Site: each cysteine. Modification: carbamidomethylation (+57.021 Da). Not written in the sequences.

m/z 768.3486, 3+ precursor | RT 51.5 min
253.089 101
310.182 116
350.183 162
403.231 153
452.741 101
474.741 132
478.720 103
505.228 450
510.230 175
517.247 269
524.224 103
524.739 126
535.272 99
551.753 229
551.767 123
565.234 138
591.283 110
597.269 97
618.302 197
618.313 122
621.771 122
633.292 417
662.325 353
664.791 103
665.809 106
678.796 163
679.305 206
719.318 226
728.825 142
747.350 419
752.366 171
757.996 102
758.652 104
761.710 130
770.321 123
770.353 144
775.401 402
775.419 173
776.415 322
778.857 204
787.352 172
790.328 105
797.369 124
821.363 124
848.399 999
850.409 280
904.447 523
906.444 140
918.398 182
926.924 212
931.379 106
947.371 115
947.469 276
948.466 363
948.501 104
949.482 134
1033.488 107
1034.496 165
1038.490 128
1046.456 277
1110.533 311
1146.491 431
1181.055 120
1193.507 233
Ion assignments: 505.23 = y4 | 618.31 = y5 +I | 747.35 = y6 +E | 848.40 = y7 +T | 947.47 = y8 +V | 1110.53 = y9 +Y | 821.36 = y13++ | 350.18 = b3 +[+26.0157]-VHS | 591.28 = b6 +PSG | 662.33 = b7 +A | 775.40 = b8 +L | 904.45 = b9 +E | 1033.49 = b10 +E | 517.25 = b10++ | 1193.51 = b11 +C | 597.27 = b11++ | 678.80 = b12++ +Y | 778.86 = b14++ +VT | 719.32 = b13-H2O++
Candidate peptides:
1) [+26.0157]-VHSPSGALEECYVTEIDQDK [moderate]
Measured neutral mass: 2302.024 Da

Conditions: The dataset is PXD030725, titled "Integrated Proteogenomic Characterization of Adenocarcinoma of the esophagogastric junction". Taxonomy: Homo sapiens. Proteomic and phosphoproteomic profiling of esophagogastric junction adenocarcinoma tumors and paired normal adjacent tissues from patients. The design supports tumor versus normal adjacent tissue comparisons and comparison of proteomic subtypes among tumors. The sample: material: esophagogastric junction tissue. Digestion of the proteins employed trypsin. Instrument for these spectra: autoflex.